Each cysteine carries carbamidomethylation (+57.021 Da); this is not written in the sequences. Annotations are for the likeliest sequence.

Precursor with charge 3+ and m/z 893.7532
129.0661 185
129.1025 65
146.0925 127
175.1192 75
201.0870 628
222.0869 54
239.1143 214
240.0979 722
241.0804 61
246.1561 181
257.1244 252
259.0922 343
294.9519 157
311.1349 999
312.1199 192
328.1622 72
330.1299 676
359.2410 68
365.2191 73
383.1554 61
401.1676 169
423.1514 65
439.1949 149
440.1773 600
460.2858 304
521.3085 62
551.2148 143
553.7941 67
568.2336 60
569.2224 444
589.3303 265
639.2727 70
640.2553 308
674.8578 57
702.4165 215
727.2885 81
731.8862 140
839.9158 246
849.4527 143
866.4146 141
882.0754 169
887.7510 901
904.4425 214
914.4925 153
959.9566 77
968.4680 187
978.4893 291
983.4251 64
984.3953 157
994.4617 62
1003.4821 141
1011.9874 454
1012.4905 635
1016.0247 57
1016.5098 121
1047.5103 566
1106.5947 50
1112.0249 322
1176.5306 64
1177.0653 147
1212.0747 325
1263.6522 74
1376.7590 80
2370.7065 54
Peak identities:
- y1, 175.1192
- y2, 246.1561
- y3, 359.2410
- y4, 460.2858
- y5, 589.3303
- y6, 702.4165
- y7, 849.4527
- y8, 978.4893
- y9, 1106.5947
- y9++, 553.7941
- y11++, 674.8578
- y12++, 731.8862
- y14++, 839.9158
- y15++, 904.4425
- y16++, 968.4680
- y17++, 1011.9874
- y18++, 1047.5103
- y19++, 1112.0249
- y20++, 1176.5306
- y21++, 1212.0747
- b2, 257.1244
- b3, 328.1622
- y8-CH4SO, 914.4925
- y16-NH3++, 959.9566
- y17-NH3++, 1003.4821
- b2-H2O, 239.1143
- b2-NH3, 240.0979
- b3-NH3, 311.1349
- b4-H2O, 439.1949
- b4-NH3, 440.1773
- b5-H2O, 568.2336
- b5-NH3, 569.2224
- b6-H2O, 639.2727
- b6-NH3, 640.2553
- b7-NH3, 727.2885
- b9-NH3, 984.3953
- precursor-H2O+++, 887.7510
- int(AE), 201.0870
- int(EE-H2O), 241.0804
- int(EE), 259.0922
- int(AEE-H2O), 312.1199
- int(AEE), 330.1299
- int(AEEA), 401.1676
- y17++ M+1, 1012.4905
Candidate peptides:
1. QQAEEASQESENELKEM[Oxidation]IETLAR (very high, 99%)
Error: +1.4 ppm; Share of listed intensity explained: 86%; Bond coverage: 19 of 22; Source protein: Oxidized low-density lipoprotein receptor 1 (OLR1, P78380); Location: 89-111; Protein's organism: Homo sapiens; Observed mass: 2678.238 Da

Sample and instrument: The biological source of the sample is Homo sapiens. The protein sample was treated with trypsin for digestion. Fragmentation mode: HCD.